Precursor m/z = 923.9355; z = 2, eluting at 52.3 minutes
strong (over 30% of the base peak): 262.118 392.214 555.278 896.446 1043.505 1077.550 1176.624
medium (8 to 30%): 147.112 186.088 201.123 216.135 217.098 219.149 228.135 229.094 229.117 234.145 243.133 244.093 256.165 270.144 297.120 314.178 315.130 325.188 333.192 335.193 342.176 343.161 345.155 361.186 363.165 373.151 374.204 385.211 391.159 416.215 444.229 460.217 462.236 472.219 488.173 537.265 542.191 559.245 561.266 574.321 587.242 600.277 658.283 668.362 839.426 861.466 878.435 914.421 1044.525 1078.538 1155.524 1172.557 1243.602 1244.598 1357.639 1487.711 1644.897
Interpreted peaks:
147.112	y1 +K
234.145	y2 +S
335.193	y3 +T
392.214	y4 +G
555.278	y5 +Y
668.362	y6 +L
839.426	y8 +GN
896.446	y9 +G
1043.505	y10 +F
1172.557	y11 +E
1243.602	y12 +A
1357.639	y13 +N
262.118	b3 +GGF
361.186	b4 +V
216.135	y2-H2O
374.204	y4-H2O
537.265	y5-H2O
878.435	y9-H2O
1155.524	y11-NH3
472.219	b5-H2O
587.242	b6-NH3
658.283	b7-NH3
333.192	a4
186.088	internal NA
201.123	internal VE-CO
228.135	internal NL
229.094	internal GGN
229.117	internal VE
244.093	internal EN
297.120	internal ENA-H2O
315.130	internal ENA
342.176	internal GGNL
343.161	internal VEN
391.159	internal EFGG
1244.598	y12 isotope
Candidate: GGFVENAEFGGNLYGTSK (firm)
Mods: none
Calculated mass: 1845.8533 Da
Precursor mass error: +1.7 ppm
Share of listed intensity explained: 66%
Bonds covered: 14 of 17
Organism: Madurella mycetomatis
Observed mass: 1845.856 Da
Residues whose order the peaks leave open: G1-F3, G11-N12
Probable second peptide in the scan: AALESTVVTDSTVQDALK, 2+, precursor 924.48. Ions: b3 256.165, b4 385.211, y5 574.321, y8 861.466

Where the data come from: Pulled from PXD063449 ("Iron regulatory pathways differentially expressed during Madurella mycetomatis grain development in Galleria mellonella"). Sampled organism(s): Madurella mycetomatis. Protein digestion was performed with trypsin. Instrument and fragmentation method: Q Exactive, HCD.